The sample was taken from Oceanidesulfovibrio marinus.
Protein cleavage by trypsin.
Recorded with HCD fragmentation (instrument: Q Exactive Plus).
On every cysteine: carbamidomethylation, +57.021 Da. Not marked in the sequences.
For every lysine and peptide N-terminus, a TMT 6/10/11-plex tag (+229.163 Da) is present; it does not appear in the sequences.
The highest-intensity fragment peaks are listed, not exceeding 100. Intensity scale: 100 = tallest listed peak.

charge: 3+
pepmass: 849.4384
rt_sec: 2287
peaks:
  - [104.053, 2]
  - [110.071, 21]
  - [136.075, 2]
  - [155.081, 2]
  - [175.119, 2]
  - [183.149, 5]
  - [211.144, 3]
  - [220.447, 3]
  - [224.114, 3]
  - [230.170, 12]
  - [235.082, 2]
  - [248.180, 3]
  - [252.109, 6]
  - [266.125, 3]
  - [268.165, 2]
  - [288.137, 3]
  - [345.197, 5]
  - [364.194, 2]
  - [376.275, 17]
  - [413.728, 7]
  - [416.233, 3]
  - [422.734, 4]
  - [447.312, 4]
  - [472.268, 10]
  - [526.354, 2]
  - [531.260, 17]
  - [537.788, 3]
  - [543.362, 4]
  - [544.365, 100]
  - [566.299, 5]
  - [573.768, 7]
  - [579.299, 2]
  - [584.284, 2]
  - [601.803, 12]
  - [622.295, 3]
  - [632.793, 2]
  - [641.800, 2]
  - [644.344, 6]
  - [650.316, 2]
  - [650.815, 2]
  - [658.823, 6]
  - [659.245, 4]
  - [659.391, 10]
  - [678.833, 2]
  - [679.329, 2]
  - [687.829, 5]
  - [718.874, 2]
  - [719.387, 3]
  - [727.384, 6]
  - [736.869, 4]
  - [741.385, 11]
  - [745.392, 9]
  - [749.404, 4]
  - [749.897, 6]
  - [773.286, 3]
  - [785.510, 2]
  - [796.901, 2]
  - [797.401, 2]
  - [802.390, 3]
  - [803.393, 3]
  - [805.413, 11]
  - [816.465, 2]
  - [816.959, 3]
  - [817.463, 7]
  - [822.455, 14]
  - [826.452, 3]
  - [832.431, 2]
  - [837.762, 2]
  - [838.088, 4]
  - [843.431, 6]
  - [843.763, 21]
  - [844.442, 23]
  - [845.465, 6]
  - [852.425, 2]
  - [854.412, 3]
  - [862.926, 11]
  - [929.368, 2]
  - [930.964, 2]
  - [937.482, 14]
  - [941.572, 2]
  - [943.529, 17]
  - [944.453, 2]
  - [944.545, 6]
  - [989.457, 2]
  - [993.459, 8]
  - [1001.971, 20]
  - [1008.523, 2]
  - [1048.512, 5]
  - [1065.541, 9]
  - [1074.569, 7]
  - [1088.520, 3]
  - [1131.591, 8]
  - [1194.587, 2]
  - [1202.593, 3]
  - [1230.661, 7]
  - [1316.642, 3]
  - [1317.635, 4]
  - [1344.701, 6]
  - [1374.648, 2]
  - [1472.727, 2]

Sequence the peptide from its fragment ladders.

The 3+ precursor ion, m/z 849.4384, has neutral mass 2545.293 Da.

y ladder, read from the C-terminal end, beginning with water plus a proton (19.018):
y1 376.275: +357.257 = K(+229.16)
y2 447.312: +71.037 = A
y3 544.365: +97.053 = P
y4 659.391: +115.026 = D
y5 822.455: +163.064 = Y
y6 937.482: +115.027 = D
y7 1065.541: +128.059 = Q
y8 1202.593: +137.052 = H
y9 1316.642: +114.049 = N
y ion 1472.727: +156.085 = perhaps R, or G + V (order unknown)
MH+ exceeds the last y ion by 1073.57, corresponding to residues not identified by this step

b ladder, starting at 1.007 for a proton, read from the N-terminus:
b1 345.197: +344.190 = D with the terminal +229.16
b2 416.233: +71.036 = A
b3 531.260: +115.027 = D
b4 644.344: +113.084 = L/I
b5 745.392: +101.048 = T
b7 943.529: +198.137 = tentatively V + V
b8 1074.569: +131.040 = M
b9 1131.591: +57.022 = G
b10 1230.661: +99.070 = V
b11 1344.701: +114.040 = N

From these steps alone: DADLT<198.137>MGVNHQDYDPAK. Mass does not tell L from I, so L stands for either.

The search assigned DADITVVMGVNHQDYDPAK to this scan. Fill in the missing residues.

Gap 198.137 -> VV (198.137)
Calculated mass 2545.289 Da; observed 2545.293 Da.

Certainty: 0.99
What each peak is:
544.37	y3+
110.07	imm(H)
843.76	precursor-NH3+++
1001.97	b16++
943.53	b7+
531.26	b3+
376.28	y1+
937.48	y6+
822.46	y5+
230.17	intact tag
601.80	y8++
805.41	b13++
741.39	b12++
862.93	b14++
659.39	y4+
1065.54	y7+
745.39	b5+
993.46	b16-NH3++
1131.59	b9+
1074.57	b8+
1230.66	b10+
843.43	precursor-H2O+++
658.82	y9++
1344.70	b11+
727.38	b5-H2O+
252.11	int(NH)
644.34	b4+
345.20	b1+
1048.51	y7-NH3+
736.87	y11++
1317.64	y9+ 13C
447.31	y2+
1202.59	y8+
224.11	int(NH-CO)
854.41	b14-NH3++
266.13	int(HQ)
826.45	b6-H2O+
802.39	y12++
416.23	b2+
1316.64	y9+
288.14	int(VMG)
797.40	b13-NH3++ 13C
1008.52	y16++
136.08	imm(Y)
650.82	y9-NH3++ 13C
104.05	imm(M)
650.32	y9-NH3++
944.45	b15++
796.90	b13-NH3++
1472.73	y11+
526.35	y3-H2O+